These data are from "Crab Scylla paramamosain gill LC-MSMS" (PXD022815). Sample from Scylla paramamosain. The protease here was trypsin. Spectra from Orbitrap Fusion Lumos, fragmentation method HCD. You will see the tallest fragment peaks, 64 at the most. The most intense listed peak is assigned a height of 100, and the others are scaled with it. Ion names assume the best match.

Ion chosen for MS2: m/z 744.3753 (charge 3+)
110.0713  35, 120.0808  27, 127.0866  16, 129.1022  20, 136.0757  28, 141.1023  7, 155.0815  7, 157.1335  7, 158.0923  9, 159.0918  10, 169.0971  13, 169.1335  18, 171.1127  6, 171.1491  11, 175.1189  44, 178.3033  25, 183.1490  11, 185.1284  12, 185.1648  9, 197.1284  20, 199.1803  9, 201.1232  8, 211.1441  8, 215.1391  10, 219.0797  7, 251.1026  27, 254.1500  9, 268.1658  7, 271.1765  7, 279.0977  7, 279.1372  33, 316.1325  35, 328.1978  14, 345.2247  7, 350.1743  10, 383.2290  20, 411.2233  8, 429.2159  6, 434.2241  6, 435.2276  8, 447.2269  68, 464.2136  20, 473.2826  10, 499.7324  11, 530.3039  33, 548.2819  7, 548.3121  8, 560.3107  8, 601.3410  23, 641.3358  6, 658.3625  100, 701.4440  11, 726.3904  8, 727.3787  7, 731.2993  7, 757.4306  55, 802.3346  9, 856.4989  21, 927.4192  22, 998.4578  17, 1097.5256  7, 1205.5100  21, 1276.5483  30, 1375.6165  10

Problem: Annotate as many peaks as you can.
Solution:
- 110.0713: immonium H
- 136.0757: immonium Y
- 158.0923: y1-17
- 169.1335: internal PV-28
- 171.1127: internal AV
- 175.1189: y1
- 197.1284: internal PV
- 251.1026: a2
- 271.1765: y2-17
- 279.0977: b2
- 328.1978: y3-17
- 345.2247: y3
- 411.2233: internal PVVD
- 464.2136: b8^2+
- 473.2826: y5
- 530.3039: y6
- 548.2819: internal PVVDH
- 601.3410: y7
- 641.3358: y8-17
- 658.3625: y8
- 757.4306: y9
- 856.4989: y10
- 927.4192: b8
- 1205.5100: b10
- 1276.5483: b11
- 1375.6165: b12

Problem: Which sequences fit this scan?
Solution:
- DYPVVDHTYDAVVVGAGGAGLR (confidence 0.99)

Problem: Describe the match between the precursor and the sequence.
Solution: Calc. m/z 744.3746, error +1.0 ppm.

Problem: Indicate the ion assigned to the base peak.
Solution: The signal at m/z 658.3625 corresponds to y8, namely the last 8 residues (GAGGAGLR), charge 1+.

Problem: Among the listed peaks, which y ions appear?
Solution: y1, y3, y5, y6, y7, y8, y9 and y10.